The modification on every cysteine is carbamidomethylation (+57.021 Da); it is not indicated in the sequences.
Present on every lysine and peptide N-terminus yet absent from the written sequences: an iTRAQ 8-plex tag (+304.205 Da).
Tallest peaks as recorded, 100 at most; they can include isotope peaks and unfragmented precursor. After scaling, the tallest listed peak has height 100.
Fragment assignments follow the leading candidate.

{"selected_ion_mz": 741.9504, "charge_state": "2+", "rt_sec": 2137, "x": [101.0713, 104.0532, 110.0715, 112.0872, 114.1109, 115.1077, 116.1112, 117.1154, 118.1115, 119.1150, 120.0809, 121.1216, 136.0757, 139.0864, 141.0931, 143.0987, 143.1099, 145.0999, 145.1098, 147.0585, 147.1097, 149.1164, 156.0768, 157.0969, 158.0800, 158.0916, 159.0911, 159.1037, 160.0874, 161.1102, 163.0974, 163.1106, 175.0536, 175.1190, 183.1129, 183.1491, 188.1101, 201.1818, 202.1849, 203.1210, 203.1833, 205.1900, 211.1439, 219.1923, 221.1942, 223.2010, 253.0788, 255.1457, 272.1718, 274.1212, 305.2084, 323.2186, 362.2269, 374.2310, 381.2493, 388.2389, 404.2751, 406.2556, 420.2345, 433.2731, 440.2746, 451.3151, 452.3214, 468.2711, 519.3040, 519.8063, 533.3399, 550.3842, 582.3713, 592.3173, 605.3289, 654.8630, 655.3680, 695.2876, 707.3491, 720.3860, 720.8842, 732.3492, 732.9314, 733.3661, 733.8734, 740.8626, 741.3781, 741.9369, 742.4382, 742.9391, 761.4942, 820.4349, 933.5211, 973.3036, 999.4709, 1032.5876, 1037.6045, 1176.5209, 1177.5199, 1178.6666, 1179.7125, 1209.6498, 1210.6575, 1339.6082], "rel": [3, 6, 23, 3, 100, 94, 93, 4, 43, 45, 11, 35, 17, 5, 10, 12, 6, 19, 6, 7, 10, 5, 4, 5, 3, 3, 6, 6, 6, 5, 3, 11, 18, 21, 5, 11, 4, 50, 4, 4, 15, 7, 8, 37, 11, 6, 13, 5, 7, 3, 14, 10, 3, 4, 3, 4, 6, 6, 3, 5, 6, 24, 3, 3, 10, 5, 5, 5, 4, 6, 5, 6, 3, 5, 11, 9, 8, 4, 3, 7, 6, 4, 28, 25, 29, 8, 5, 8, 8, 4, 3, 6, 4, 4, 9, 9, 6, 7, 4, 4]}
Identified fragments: 451.3151 (y1 +K); 550.3842 (y2 +V); 406.2556 (b1 +T); 592.3173 (b3 +AD); 707.3491 (b4 +D); 820.4349 (b5 +L); 933.5211 (b6 +L); 1032.5876 (b7 +V); 732.9314 (precursor-H2O^2); 114.1109 (reporter ion); 115.1077 (reporter ion); 116.1112 (reporter ion); 117.1154 (reporter ion); 118.1115 (reporter ion); 119.1150 (reporter ion); 121.1216 (reporter ion); 452.3214 (y1 isotope)
Peptide: TADDLLVK
Confidence: probable, 90%
Mods: only the fixed ones | Theoretical neutral mass: 1481.8915 Da | Mass error: -3.5 ppm | Share of listed intensity explained: 41% | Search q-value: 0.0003 | Protein: Dystonin (C7M84_001424, A0A423TTR8) | Residues: 3492-3499 | Precursor neutral mass: 1481.886 Da | Stretches of unproven order: A2-D3

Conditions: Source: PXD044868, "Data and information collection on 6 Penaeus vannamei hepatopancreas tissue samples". organism=Penaeus vannamei. The proteins had been digested by trypsin. Analysis was carried out on Q Exactive HF.